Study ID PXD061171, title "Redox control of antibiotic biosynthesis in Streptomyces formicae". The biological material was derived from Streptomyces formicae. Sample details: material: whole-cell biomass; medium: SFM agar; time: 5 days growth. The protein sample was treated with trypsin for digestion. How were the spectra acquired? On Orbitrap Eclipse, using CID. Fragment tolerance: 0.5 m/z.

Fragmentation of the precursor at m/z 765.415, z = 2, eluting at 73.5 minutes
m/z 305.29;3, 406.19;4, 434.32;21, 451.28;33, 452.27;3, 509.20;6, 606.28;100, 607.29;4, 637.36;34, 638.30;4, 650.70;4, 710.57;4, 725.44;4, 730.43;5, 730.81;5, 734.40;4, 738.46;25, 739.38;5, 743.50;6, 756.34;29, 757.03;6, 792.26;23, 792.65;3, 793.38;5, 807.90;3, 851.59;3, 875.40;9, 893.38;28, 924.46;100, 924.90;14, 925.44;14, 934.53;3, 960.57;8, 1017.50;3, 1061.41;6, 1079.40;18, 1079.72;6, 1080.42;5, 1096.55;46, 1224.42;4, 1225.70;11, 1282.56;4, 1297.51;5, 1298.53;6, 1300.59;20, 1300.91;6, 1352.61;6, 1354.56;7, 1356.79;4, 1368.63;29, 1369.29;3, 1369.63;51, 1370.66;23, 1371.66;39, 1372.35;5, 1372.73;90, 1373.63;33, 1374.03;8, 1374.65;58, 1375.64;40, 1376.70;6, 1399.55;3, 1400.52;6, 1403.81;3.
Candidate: (tmtpro)-EGDWTWK(tmtpro)
Assignment confidence: near certain
Lower-ranked matches: none in contention
Modified residues: a TMTpro tag on the N-terminus and a TMTpro tag on K7
Monoisotopic mass: 1528.8171 Da
Bond coverage: 5 of 6
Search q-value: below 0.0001
Protein match: Serine protease (KY5_5125, A0A291QFA6)
Residues: 186-192
Annotated peaks: 406.19 a1; 434.32 b1; 451.28 y1; 452.27 y1 13C; 606.28 b3; 607.29 b3 13C; 637.36 y2; 638.30 y2 13C; 738.46 y3; 739.38 y3 13C; 756.34 prec-H2O^2+; 792.26 b4; 875.40 b5-H2O; 893.38 b5; 924.46 y4; 1061.41 b6-H2O; 1079.40 b6; 1096.55 y6